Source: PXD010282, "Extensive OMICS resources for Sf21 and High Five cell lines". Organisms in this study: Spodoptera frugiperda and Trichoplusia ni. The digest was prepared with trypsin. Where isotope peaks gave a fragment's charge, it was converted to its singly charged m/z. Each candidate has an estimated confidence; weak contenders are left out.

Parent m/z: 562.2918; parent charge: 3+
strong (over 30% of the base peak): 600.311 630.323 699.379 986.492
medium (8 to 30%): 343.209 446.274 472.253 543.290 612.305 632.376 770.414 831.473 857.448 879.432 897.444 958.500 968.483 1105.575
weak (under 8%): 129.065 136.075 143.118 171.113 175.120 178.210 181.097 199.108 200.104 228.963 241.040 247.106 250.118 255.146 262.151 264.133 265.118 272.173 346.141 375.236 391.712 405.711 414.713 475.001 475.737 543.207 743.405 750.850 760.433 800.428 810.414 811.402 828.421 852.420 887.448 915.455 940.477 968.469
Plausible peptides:
#1 RIGSESPTSAVGAEAPR, probability 0.99
Modifications: none
Monoisotopic mass: 1683.8540 Da
Intensity explained: 75%
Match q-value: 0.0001
Residues whose order the peaks leave open: R1-E5, G12-A13
Ion assignments: int(GA) 129.07, int(IG-CO) 143.12, int(IG) 171.11, y1 175.12, int(PT-H2O) 181.10, int(PT) 199.11, y2-NH3 255.15, y2 272.17, y3 343.21, b8-H2O 2+ 405.71, b8 2+ 414.71, y4 472.25, b5 543.29, y6 600.31, b6-H2O 612.31, b6 630.32, y7 699.38, y8 770.41, a8 800.43, b8-H2O 810.41, b8-NH3 811.40, b8 828.42, y9 857.45, b9-H2O 897.44, b9 915.46, y10-H2O 940.48, y10 958.50, b10-H2O 968.48, b10 986.49